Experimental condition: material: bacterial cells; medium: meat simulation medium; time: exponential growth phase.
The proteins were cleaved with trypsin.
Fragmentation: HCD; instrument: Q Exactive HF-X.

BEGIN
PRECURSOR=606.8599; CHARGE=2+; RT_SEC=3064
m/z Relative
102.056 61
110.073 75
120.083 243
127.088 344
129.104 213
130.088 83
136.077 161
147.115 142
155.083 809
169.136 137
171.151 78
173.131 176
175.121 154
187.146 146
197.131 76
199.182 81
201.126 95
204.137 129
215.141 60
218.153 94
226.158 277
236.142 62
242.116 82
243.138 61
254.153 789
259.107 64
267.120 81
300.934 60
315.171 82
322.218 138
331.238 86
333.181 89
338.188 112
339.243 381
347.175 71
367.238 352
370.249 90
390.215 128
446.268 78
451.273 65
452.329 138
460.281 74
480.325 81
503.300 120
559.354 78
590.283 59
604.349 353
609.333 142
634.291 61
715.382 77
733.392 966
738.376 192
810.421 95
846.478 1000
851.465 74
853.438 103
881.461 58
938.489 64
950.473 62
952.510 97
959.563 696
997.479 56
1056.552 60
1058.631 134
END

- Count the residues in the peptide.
  The peptide has 11 residues.

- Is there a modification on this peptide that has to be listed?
  No, there is none to report.

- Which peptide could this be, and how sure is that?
  GPVLIETLTNR
Confidence in the match: high

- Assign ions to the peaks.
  {"imm. E": 102.056, "a2+": 127.088, "b2+": 155.083, "int PV-CO": 169.136, "y1+": 175.121, "int TL-CO": 187.146, "int PV": 197.131, "int TL": 215.141, "a3+": 226.158, "b3-H2O+": 236.142, "int IE": 243.138, "b3+": 254.153, "a4+": 339.243, "b4+": 367.238, "y3+": 390.215, "a5+": 452.329, "b5+": 480.325, "y4+": 503.300, "y5+": 604.349, "y6-H2O+": 715.382, "y6+": 733.392, "y7+": 846.478, "y8+": 959.563, "y9+": 1058.631}